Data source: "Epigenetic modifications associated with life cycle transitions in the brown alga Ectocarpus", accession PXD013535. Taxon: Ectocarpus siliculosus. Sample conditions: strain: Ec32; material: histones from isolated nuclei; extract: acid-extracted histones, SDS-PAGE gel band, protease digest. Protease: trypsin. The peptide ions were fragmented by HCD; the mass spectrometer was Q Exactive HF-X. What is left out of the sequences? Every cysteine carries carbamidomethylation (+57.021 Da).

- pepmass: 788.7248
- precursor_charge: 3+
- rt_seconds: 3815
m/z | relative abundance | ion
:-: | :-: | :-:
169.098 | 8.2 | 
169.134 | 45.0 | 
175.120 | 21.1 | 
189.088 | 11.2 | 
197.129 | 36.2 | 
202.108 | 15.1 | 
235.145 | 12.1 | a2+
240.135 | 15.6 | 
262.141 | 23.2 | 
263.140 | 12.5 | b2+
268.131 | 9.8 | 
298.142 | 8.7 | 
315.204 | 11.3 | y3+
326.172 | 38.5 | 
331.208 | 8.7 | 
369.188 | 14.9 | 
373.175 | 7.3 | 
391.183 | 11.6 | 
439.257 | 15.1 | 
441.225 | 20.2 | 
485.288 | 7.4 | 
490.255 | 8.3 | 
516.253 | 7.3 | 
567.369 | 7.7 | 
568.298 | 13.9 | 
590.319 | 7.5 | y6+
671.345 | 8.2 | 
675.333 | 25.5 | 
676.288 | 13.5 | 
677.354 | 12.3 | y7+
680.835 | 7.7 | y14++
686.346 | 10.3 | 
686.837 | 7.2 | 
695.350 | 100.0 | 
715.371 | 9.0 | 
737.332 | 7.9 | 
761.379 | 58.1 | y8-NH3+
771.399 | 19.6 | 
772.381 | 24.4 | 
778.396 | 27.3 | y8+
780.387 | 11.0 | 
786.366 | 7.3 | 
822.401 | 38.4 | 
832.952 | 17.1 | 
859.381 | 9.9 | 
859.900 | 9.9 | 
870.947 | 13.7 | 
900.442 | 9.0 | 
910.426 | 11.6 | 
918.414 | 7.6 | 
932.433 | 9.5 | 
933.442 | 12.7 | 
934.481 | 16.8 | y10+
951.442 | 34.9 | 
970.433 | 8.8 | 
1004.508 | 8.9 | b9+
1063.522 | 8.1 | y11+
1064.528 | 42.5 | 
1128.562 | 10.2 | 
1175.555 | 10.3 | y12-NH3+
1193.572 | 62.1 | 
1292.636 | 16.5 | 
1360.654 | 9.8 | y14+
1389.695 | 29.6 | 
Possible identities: {"YVAPAPLYEPAEEGVTSSTSPAK": "90%"}
Modifications: none
Elemental formula: C106H162N24O37
Monoisotopic mass: 2363.1533 Da
Precursor error: -0.3 ppm
Cleavages seen: 8 of 22
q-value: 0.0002
Protein match: Uncharacterized protein (Esi_0015_0028, D8LFG8)
Neutral mass: 2363.153 Da
Residues the ladder does not order: Y1-V2, A3-E9, P10-E12, G14-V15, S18-S20, P21-K23